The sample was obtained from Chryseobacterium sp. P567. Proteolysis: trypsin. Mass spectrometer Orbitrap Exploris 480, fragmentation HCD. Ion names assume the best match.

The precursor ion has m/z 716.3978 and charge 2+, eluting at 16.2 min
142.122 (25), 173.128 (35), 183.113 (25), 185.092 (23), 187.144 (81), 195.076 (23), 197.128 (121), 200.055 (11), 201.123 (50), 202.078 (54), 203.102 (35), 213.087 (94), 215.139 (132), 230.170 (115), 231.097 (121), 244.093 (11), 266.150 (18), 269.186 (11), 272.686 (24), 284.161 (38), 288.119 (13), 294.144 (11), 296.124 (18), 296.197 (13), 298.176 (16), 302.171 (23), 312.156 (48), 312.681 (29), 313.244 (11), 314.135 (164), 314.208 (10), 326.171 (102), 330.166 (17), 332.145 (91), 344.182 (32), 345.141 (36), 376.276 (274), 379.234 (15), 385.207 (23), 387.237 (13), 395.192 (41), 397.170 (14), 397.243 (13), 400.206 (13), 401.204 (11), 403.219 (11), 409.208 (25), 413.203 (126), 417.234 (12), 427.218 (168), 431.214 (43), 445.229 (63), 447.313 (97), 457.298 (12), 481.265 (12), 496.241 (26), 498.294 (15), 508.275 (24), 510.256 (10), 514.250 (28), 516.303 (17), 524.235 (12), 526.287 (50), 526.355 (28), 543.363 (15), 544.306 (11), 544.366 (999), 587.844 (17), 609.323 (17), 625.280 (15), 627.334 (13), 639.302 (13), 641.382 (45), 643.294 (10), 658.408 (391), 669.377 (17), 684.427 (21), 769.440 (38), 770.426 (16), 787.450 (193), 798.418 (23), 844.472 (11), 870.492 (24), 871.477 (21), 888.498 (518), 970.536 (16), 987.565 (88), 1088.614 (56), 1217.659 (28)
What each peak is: 376.276 [y1 +K[TMT6plex]]; 447.313 [y2 +A]; 544.366 [y3 +P]; 658.408 [y4 +N]; 787.450 [y5 +E]; 888.498 [y6 +T]; 987.565 [y7 +V]; 1088.614 [y8 +T]; 1217.659 [y9 +E]; 215.139 [b2 +IT]; 344.182 [b3 +E]; 445.229 [b4 +T]; 526.355 [y3-H2O]; 641.382 [y4-NH3]; 769.440 [y5-H2O]; 770.426 [y5-NH3]; 870.492 [y6-H2O]; 871.477 [y6-NH3]; 970.536 [y7-NH3]; 197.128 [b2-H2O]; 326.171 [b3-H2O]; 427.218 [b4-H2O]; 526.287 [b5-H2O]; 627.334 [b6-H2O]; 187.144 [a2]; 417.234 [a4]; 173.128 [int TV-CO]; 183.113 [int TV-H2O]; 201.123 [int TV]; 203.102 [int TE-CO]; 213.087 [int TE-H2O]; 231.097 [int TE]; 244.093 [int EN]; 284.161 [int TVT-H2O]; 302.171 [int TVT]; 312.156 [int ETV-H2O]; 314.135 [int TET-H2O]; 330.166 [int ETV]; 332.145 [int TET]; 345.141 [int TEN]; 431.214 [int TETV]; 230.170 [cleaved tag]
Putative peptide: ITETVTENPAK[TMT6plex] - 0.99
Modifications: a TMT 6/10/11-plex tag on K11 | Theoretical neutral mass: 1430.7820 Da | Error: -0.6 ppm | Matched intensity: 83% | From protein: Thioredoxin family protein (EU348_01840, A0A411DHY6) | Residues: 174-184 | Order not fixed by the main ion series: I1-T2